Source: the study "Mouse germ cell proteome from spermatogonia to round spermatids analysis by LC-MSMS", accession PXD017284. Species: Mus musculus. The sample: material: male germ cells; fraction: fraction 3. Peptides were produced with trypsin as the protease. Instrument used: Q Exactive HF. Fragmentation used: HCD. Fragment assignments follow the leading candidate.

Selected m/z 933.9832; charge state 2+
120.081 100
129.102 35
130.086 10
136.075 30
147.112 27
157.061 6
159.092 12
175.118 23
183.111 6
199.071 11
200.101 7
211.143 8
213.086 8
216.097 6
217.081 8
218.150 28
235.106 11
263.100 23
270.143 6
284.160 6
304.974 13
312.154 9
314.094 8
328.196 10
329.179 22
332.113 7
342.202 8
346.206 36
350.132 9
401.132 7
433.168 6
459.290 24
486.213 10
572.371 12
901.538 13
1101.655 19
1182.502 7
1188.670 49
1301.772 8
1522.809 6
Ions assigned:
mz,ion
147.112,y1
218.150,y2
346.206,y3
459.290,y4
572.371,y5
901.538,y8
1101.655,y10
1188.670,y11
1301.772,y12
263.100,b2
350.132,b3
1182.502,b11
129.102,y1-H2O
130.086,y1-NH3
328.196,y3-H2O
329.179,y3-NH3
235.106,a2
199.071,internal-SE-H2O
200.101,internal-QA
217.081,internal-SE
342.202,internal-DIL
120.081,imm(F)
Assignment: FN[Deamidated]SESLSSLTDILIQAK (secure, 98%)
PTMs: deamidation on N2
Theoretical neutral mass: 1865.9622 Da
Bonds covered: 12 of 16
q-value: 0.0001
Source protein: Steroid 17-alpha-hydroxylase/17,20 lyase (Cyp17a1, P27786)
Measured neutral mass: 1865.952 Da
Order taken from the database: F1-N2, E4-S5, S8-L9, T10-D11